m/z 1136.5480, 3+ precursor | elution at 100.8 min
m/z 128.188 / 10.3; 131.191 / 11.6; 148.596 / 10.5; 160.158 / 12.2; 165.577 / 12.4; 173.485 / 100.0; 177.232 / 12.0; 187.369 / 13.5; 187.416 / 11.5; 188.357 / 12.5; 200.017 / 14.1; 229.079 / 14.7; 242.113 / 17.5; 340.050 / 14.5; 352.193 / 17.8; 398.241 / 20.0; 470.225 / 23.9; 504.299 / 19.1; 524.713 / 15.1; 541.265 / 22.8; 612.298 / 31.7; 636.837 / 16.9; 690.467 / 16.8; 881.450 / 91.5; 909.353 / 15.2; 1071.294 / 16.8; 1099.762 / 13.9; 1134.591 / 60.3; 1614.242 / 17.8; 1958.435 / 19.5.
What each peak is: y4 398.241, y10 881.450, y13 +PGV 1134.591, b3 +(ac)-AAG 242.113, b5 +VE 470.225, b6 +A 541.265, b7 +A 612.298
Proposed sequence: (ac)-AAGVEAAAEVAATEIKM(ox)EEESGAPGVPSGNGAPGPK - uncertain, 60%

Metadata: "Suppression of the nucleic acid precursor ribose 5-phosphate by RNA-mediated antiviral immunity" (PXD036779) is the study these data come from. Organism(s): Homo sapiens. Recorded for this sample: strain: HEK293 (PKR suppressed); material: cells; time: 48 h after transfection; extract: GFP-Trap pull-down, tryptic digest. The proteins had been digested by trypsin. The instrument used was Orbitrap Fusion.